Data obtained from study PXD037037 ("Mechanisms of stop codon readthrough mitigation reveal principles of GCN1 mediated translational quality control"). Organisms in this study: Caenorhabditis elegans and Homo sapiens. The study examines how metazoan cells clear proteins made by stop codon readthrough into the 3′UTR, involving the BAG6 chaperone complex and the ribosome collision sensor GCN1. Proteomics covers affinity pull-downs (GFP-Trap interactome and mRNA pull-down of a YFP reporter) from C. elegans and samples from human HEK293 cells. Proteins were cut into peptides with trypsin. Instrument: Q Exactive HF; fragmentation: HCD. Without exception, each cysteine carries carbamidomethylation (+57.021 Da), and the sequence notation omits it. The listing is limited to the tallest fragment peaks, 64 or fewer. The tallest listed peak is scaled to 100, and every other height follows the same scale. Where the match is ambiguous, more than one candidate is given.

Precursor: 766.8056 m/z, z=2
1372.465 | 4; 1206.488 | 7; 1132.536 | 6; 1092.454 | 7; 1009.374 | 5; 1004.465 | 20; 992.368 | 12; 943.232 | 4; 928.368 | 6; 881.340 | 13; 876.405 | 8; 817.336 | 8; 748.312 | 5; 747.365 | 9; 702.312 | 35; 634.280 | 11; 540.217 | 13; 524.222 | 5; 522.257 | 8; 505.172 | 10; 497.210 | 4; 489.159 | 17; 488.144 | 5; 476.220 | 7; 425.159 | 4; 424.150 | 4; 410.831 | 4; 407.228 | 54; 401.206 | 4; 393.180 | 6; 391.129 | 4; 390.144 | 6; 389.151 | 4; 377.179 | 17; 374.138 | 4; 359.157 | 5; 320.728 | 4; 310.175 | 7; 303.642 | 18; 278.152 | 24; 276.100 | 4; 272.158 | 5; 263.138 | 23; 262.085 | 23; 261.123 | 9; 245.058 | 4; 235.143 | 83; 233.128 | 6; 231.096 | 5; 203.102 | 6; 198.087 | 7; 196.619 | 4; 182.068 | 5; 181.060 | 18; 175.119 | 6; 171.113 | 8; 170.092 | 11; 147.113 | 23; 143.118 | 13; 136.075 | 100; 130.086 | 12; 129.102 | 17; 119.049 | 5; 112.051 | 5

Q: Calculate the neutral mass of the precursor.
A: Using (m/z − 1.00728) × 2, the mass is 1531.597 Da.

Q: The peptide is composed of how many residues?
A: Residue count: 12.

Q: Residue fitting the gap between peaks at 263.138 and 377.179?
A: They sit 114.041 apart, and that matches asparagine (N) (residue mass 114.043).

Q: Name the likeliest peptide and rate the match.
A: YVNM(ox)QDPEM(ox)DMK 99%

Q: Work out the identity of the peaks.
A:
129.10,y1-H2O+
130.09,y1-NH3+
136.08,imm. Y
147.11,y1+
235.14,a2+
261.12,y2-NH3+
262.09,internal NM(ox)
263.14,b2+
276.10,internal M(ox)Q
278.15,y2+
374.14,internal PEM(ox)
377.18,b3+
390.14,internal NM(ox)Q
391.13,internal M(ox)QD
393.18,y3+
476.22,y4-CH4SO+
505.17,internal NM(ox)QD
524.22,b4+
540.22,y4+
702.31,y6-CH4SO+
748.31,y6-H2O+
817.34,y7-CH4SO+
881.34,y7+
992.37,y8-NH3+
Likely co-fragmented peptide: AVTEQGAELSNEER (2+), giving b2+ 171.11, y1+ 175.12, b3+ 272.16, b4+ 401.21, y5+ 634.28, y6+ 747.37, y7+ 876.41, y9+ 1004.47